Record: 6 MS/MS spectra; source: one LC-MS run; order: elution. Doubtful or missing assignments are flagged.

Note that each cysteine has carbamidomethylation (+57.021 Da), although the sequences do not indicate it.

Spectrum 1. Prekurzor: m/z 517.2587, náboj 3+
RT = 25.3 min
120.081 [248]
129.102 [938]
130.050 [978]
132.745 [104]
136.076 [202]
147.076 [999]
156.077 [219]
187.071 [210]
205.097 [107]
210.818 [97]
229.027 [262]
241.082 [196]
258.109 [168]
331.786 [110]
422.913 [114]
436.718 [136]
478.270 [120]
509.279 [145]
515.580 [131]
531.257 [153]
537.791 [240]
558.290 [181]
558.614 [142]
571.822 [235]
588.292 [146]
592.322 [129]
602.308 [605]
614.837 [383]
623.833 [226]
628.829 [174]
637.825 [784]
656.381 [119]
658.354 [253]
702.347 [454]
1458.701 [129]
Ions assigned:
147.08 → y1
656.38 → b5
509.28 → b8++
537.79 → b9++
602.31 → b10++
637.83 → b11++
702.35 → b12++
130.05 → y1-NH3
258.11 → y2-H2O
187.07 → internal-GE
205.10 → internal-FG
120.08 → F immonium
Match: KRKQN(deam)DVFGEAEQ
Chance of being right: 80%
Competing matches: KRKQ(deam)NDVFGEAEQ 15%
Too few site-determining ions to place the modification firmly.

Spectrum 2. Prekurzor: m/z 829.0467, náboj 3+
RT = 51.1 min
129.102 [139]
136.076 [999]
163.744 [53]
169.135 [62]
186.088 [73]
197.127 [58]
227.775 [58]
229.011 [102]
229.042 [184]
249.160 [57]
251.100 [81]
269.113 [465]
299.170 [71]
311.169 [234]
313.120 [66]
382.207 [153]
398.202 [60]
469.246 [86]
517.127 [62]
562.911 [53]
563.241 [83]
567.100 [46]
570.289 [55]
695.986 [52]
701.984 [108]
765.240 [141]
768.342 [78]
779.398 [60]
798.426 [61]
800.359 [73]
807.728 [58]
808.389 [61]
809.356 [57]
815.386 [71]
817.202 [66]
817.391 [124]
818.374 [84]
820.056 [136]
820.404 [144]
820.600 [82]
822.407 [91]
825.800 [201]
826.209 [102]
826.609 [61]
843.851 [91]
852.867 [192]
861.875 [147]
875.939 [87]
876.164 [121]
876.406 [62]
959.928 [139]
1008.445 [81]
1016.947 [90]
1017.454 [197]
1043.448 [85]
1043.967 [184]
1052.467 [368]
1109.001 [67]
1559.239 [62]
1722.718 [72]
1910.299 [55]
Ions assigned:
269.11 → y2
1722.72 → b16
861.88 → b16++
959.93 → b18++
1016.95 → b19++
1052.47 → b20++
1109.00 → b21++
251.10 → y2-H2O
852.87 → b16-H2O++
1008.45 → b19-NH3++
169.14 → internal-PV-CO
186.09 → internal-NA
197.13 → internal-PV
299.17 → internal-NAI
311.17 → internal-PVN
382.21 → internal-PVNA
398.20 → internal-SPVN
136.08 → Y immonium
1017.45 → b19++ isotope
Match: KDKEETEGNESSEATSPVNAIYS
Chance of being right: 60%

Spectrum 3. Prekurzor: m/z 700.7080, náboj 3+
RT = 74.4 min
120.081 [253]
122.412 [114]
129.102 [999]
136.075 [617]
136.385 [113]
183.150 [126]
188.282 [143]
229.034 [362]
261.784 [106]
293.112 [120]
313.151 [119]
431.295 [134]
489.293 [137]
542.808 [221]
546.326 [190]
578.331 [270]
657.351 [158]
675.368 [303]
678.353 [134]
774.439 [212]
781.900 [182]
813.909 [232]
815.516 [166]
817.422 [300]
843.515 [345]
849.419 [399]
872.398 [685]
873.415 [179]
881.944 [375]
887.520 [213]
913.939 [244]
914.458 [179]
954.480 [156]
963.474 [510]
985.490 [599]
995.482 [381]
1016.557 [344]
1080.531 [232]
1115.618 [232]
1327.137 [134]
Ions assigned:
431.30 → y4
546.33 → y5
675.37 → y6
774.44 → y7
887.52 → y8
1016.56 → y9
1115.62 → y10
872.40 → b8
985.49 → b9
657.35 → y6-H2O
Match: KEEVGEEAIVELVEN(deam)GKKV
Chance of being right: 90%

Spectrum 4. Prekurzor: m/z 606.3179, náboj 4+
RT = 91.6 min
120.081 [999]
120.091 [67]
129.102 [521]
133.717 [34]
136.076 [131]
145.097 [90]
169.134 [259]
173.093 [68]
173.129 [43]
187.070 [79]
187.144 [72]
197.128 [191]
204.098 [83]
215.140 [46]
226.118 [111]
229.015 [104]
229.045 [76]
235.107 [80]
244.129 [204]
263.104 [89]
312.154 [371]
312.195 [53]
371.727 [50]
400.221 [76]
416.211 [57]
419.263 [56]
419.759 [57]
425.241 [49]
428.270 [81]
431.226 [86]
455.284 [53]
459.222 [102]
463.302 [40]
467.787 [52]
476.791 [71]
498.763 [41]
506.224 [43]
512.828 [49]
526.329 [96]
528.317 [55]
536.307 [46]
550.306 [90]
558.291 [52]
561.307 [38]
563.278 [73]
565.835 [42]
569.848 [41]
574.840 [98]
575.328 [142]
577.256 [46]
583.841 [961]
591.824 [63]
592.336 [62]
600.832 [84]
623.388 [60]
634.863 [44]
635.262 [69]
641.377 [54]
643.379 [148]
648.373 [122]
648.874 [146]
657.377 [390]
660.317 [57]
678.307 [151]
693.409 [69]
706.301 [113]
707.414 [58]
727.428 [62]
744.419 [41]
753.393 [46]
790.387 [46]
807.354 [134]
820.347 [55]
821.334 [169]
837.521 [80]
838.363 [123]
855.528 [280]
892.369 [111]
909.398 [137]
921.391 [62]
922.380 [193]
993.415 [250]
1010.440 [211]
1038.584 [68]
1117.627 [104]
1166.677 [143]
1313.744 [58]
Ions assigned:
204.10 → y2
838.36 → y7
909.40 → y8
1010.44 → y9
244.13 → b2
400.22 → b4
528.32 → b5
371.73 → b7++
855.53 → b8
428.27 → b8++
476.79 → b9++
526.33 → b10++
1166.68 → b11
583.84 → b11++
1313.74 → b12
657.38 → b12++
187.07 → y2-NH3
706.30 → y6-NH3
820.35 → y7-H2O
821.33 → y7-NH3
892.37 → y8-NH3
993.42 → y9-NH3
226.12 → b2-H2O
623.39 → b6-H2O
312.20 → b6-H2O++
837.52 → b8-H2O
419.26 → b8-H2O++
419.76 → b8-NH3++
467.79 → b9-H2O++
574.84 → b11-H2O++
575.33 → b11-NH3++
648.37 → b12-H2O++
145.10 → internal-TA-CO
169.13 → internal-PV-CO
173.09 → internal-TA
187.14 → internal-IT-CO
197.13 → internal-PV
215.14 → internal-IT
235.11 → internal-DF-CO
263.10 → internal-DF
312.15 → internal-PVD
416.21 → internal-TADK
425.24 → internal-LPVD
459.22 → internal-PVDF
506.22 → internal-DKFD
558.29 → internal-PVDFV
120.08 → F immonium
648.87 → b12-H2O++ isotope
Match: KN(deam)GVKITLPVDFVTADKFDENA
Chance of being right: 98%

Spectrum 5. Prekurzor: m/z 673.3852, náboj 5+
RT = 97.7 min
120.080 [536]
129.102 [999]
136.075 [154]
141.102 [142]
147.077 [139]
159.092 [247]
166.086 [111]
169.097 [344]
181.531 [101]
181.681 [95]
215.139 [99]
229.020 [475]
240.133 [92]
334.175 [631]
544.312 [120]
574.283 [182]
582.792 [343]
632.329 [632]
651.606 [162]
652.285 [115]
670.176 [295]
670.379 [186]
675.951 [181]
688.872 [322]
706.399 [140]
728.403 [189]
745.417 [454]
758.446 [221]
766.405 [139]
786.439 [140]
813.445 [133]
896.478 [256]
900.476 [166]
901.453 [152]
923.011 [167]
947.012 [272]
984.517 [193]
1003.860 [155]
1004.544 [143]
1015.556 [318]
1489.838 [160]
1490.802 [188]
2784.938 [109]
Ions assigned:
728.40 → y6
758.45 → y13++
632.33 → b11++
688.87 → b12++
1489.84 → b13
745.42 → b13++
1015.56 → b18++
334.18 → y3-H2O
120.08 → F immonium
136.08 → Y immonium
159.09 → W immonium
Match: KLKDWHPPGGFILGLWALIIMVFFKTYGI at M+2
Chance of being right: 60%

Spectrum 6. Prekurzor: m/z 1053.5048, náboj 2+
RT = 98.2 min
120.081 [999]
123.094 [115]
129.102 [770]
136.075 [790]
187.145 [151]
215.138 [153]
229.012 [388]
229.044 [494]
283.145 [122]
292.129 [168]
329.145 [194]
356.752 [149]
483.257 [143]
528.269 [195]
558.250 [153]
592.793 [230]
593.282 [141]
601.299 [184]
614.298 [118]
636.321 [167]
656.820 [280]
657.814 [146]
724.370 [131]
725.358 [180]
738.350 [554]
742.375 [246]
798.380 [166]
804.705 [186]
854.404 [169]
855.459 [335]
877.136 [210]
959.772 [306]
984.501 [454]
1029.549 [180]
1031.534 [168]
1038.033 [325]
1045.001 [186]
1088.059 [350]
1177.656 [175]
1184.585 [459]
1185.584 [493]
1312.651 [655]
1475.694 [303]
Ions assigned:
742.38 → b6
855.46 → b7
984.50 → b8
528.27 → b9++
1184.59 → b10
592.79 → b10++
1312.65 → b11
656.82 → b11++
1475.69 → b12
738.35 → b12++
724.37 → b6-H2O
725.36 → b6-NH3
187.15 → internal-TL-CO
215.14 → internal-TL
292.13 → internal-QY
329.15 → internal-AEQ
120.08 → F immonium
136.08 → Y immonium
1185.58 → b10 isotope
Match: KELQDQLEAEQYFSTLY at M+1
Chance of being right: 90%

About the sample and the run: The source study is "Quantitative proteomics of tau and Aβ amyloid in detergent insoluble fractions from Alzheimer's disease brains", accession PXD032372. Sample organism: Homo sapiens. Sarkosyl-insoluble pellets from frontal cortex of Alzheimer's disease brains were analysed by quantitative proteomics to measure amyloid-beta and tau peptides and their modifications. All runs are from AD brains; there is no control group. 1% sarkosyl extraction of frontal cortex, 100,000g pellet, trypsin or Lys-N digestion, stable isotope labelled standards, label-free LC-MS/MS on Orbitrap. The sample: material: frontal cortex; clinical group: Alzheimer's disease. The digest was prepared with Lys-N. Peptides were fragmented with HCD and the spectra were recorded on Orbitrap Eclipse.